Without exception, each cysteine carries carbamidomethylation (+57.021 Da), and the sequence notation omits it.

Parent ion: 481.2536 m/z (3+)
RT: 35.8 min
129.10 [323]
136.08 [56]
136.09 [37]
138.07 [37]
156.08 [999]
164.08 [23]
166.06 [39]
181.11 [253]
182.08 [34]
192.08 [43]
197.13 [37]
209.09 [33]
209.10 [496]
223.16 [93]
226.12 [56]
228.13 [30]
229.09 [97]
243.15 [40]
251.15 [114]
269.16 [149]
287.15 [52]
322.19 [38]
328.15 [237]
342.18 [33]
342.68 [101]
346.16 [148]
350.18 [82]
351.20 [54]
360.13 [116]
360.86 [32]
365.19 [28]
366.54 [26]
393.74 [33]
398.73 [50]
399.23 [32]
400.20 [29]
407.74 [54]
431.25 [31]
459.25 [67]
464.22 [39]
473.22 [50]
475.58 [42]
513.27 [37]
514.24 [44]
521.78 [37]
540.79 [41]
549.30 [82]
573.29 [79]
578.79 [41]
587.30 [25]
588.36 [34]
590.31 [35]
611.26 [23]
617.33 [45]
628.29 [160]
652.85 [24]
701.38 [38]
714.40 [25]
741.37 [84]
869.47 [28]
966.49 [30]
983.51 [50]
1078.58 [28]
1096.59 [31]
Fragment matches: 156.08 = y1, 269.16 = y2, 400.20 = y3, 514.24 = y4, 628.29 = y5, 741.37 = y6, 869.47 = y7, 983.51 = y8, 1096.59 = y9, 617.33 = y10++, 652.85 = y11++, 209.10 = b2, 346.16 = b3, 459.25 = b4, 573.29 = b5, 287.15 = b5++, 701.38 = b6, 351.20 = b6++, 407.74 = b7++, 521.78 = b9++, 587.30 = b10++, 138.07 = y1-H2O, 251.15 = y2-H2O, 611.26 = y5-NH3, 966.49 = y8-NH3, 328.15 = b3-H2O, 342.68 = b6-NH3++, 398.73 = b7-H2O++, 399.23 = b7-NH3++, 513.27 = b9-NH3++, 578.79 = b10-NH3++, 181.11 = a2, 431.25 = a4, 475.58 = parent-NH3+++, 228.13 = int IN, 229.09 = int NN, 243.15 = int NK, 322.19 = int AHI, 342.18 = int LNN, 360.13 = int NNM, 365.19 = int HIN, 473.22 = int LNNM
Call: HAHINKLNNMLH, probability 99%
Mods: none; Calculated mass: 1440.7408 Da; Share of listed intensity explained: 77%; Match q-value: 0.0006; Peptide ends: one end was not made by the enzyme; Stretches of unproven order: none

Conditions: The digest was prepared with Asp-N. These are HCD spectra acquired on Orbitrap Exploris 480.